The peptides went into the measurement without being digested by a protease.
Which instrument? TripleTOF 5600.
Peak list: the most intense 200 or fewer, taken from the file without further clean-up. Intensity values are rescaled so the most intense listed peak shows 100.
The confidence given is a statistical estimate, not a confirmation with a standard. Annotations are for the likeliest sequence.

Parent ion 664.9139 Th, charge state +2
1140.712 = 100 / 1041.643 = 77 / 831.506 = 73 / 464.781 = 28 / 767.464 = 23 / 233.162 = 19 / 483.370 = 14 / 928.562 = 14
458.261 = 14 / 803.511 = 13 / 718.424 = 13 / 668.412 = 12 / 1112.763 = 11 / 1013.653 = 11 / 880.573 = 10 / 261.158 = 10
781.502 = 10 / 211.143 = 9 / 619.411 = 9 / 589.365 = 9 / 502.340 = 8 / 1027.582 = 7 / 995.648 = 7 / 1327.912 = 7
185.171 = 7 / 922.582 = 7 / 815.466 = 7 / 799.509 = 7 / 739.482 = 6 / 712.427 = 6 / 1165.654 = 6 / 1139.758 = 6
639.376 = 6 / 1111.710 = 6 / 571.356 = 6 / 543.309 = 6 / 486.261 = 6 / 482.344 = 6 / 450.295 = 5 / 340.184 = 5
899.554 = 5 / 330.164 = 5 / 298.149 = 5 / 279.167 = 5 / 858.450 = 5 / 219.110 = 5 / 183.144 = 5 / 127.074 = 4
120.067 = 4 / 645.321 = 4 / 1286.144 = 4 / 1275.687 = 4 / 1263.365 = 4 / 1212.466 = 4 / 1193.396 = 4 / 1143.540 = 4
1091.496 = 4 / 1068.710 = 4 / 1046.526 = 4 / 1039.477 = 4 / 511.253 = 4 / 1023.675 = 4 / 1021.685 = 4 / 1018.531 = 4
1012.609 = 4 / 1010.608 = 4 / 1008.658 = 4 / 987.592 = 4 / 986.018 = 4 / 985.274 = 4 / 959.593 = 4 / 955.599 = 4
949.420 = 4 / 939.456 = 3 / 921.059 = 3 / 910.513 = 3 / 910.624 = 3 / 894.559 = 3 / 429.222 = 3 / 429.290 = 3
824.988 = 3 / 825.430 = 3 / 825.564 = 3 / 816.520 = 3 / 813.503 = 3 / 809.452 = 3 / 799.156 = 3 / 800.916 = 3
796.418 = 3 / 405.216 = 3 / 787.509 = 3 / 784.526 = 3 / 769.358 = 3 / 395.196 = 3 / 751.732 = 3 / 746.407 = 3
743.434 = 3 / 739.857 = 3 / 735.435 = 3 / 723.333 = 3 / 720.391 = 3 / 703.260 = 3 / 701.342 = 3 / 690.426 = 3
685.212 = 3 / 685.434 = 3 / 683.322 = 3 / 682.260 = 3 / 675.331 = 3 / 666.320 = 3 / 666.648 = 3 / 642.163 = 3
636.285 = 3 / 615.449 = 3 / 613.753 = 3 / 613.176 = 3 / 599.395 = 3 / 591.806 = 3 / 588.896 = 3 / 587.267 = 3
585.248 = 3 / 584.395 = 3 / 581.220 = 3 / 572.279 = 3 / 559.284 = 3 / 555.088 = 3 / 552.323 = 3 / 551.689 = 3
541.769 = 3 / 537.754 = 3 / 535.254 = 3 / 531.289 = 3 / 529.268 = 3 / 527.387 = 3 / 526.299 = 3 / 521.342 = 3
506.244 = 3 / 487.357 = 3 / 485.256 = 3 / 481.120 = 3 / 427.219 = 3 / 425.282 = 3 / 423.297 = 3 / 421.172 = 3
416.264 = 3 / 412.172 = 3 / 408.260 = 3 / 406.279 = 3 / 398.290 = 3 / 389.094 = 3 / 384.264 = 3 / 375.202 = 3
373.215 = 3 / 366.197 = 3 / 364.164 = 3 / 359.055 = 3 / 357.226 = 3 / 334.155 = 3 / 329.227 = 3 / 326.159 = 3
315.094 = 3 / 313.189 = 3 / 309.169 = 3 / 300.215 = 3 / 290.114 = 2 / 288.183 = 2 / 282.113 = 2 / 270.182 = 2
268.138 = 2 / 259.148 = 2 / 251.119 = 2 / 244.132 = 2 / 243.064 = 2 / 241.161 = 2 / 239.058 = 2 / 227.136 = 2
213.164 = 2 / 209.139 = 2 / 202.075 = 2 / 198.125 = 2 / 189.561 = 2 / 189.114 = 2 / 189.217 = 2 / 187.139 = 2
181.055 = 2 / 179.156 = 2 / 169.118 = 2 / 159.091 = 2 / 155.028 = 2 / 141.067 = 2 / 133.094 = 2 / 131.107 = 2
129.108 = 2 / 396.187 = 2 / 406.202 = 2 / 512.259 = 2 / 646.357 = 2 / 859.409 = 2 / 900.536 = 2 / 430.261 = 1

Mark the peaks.
955.599 y9; 261.158 b2 +FI; 502.340 b4 +IK; 589.365 b5 +S; 718.424 b6 +E; 831.506 b7 +L; 416.264 b7++; 928.562 b8 +P; 464.781 b8++; 1041.643 b9 +L; 1140.712 b10 +V; 270.182 y3-H2O; 571.356 b5-H2O; 813.503 b7-H2O; 233.162 a2; 690.426 a6; 803.511 a7; 1013.653 a9; 423.297 LPLV internal; 427.219 SELP internal; 458.261 IKSE internal

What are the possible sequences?
FIIKSELPLVIG
Confidence: very strong, 99%
Alternatives: n/a